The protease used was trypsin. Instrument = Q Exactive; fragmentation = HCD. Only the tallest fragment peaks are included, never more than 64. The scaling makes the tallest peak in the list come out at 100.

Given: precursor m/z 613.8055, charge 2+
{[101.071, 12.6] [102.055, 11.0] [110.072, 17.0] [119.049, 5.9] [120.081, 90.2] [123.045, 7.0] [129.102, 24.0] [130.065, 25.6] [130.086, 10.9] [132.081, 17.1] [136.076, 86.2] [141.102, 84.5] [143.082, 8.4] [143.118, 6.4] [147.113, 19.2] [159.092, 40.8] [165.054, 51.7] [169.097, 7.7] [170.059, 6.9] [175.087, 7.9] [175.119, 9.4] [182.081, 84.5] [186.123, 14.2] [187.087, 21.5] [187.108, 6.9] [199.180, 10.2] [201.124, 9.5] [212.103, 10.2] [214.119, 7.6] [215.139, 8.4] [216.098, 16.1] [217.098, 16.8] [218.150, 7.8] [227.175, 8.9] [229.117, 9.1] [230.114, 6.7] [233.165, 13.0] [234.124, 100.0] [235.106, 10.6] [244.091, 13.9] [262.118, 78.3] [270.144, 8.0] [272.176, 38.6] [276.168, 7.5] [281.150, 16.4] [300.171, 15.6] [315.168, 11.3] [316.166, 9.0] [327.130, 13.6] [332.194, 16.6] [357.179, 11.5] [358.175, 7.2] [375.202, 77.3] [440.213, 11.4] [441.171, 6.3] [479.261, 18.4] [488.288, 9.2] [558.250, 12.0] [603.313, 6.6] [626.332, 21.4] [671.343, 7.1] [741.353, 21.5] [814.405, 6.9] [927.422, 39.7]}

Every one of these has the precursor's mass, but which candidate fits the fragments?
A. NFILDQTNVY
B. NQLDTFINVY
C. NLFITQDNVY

Chosen: A (NFILDQTNVY). Matches (b and y ions) = 6 for A, 2 for B and 4 for C.

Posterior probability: 99%
What each peak is:
imm Q	101.071
imm F	120.081
imm Y	136.076
y1	182.081
internal-NV-CO	186.123
internal-IL-CO	199.180
internal-LD-CO	201.124
internal-QT-H2O	212.103
internal-NV	214.119
internal-TN	216.098
internal-IL	227.175
internal-LD	229.117
internal-QT	230.114
a2	234.124
internal-DQ	244.091
b2	262.118
y2	281.150
internal-TNV	315.168
internal-LDQ	357.179
b3-NH3	358.175
b3	375.202
b4	488.288
b5	603.313
b7-H2O	814.405